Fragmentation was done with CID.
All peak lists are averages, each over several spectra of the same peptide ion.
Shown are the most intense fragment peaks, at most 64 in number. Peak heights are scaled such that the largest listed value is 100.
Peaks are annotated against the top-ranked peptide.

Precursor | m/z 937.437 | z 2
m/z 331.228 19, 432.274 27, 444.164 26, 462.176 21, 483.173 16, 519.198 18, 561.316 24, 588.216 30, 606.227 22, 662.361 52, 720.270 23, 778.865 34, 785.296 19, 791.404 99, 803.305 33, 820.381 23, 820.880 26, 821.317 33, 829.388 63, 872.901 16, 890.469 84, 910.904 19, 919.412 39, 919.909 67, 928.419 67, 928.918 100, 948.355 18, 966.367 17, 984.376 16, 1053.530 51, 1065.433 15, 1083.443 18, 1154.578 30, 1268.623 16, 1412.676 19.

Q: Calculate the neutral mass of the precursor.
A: Applying (m/z − 1.00728) × 2 yields 1872.859 Da.

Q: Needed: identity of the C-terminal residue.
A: Lysine [K].

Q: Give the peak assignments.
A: 331.228 -> y3, 432.274 -> y4, 444.164 -> b5-H2O, 462.176 -> b5, 519.198 -> b6, 561.316 -> y5, 588.216 -> b7-H2O, 606.227 -> b7, 662.361 -> y6, 720.270 -> b8, 778.865 -> y15²⁺, 791.404 -> y7, 803.305 -> b9-H2O, 820.381 -> y16-H2O²⁺, 820.880 -> y16-NH3²⁺, 821.317 -> b9, 829.388 -> y16²⁺, 872.901 -> y17²⁺, 890.469 -> y8, 928.419 -> p-H2O²⁺, 928.918 -> p-NH3²⁺, 966.367 -> b10-H2O, 984.376 -> b10, 1053.530 -> y9, 1065.433 -> b11-H2O, 1083.443 -> b11, 1154.578 -> y10, 1268.623 -> y11, 1412.676 -> y13

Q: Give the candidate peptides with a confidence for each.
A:
  ESTGSGSNTYVETETLAK	near certain

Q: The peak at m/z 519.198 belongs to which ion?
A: It is b6 at m/z 519.198: the first 6 residues (ESTGSG), charge 1+.

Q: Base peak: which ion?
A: The signal at m/z 928.918 is annotated p-NH3²⁺: the whole peptide after loss of ammonia.